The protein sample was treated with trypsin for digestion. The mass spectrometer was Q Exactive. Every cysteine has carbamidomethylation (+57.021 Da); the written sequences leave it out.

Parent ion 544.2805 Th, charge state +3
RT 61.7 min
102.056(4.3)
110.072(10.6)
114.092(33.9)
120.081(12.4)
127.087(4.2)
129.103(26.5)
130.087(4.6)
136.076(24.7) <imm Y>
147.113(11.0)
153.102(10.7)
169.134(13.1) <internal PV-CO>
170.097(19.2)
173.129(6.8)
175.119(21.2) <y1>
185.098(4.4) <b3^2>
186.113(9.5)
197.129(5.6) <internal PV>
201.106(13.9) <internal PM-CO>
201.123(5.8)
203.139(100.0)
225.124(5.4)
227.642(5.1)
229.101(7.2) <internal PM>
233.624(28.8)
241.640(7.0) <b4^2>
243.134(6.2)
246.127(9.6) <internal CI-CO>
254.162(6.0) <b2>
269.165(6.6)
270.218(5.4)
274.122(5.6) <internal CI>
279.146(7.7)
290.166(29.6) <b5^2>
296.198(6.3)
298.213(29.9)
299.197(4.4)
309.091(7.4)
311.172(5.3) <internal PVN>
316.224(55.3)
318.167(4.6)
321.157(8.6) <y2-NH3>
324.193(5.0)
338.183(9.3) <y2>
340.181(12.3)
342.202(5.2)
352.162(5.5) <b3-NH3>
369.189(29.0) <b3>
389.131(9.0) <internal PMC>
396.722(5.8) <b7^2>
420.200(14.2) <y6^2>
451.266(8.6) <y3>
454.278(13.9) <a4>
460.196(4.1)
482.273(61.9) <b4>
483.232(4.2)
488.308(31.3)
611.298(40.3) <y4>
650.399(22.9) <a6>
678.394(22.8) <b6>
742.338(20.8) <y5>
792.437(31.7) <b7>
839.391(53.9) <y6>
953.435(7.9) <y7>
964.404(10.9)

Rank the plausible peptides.
PRDIPVNPMCIYR
Probability correct: 0.99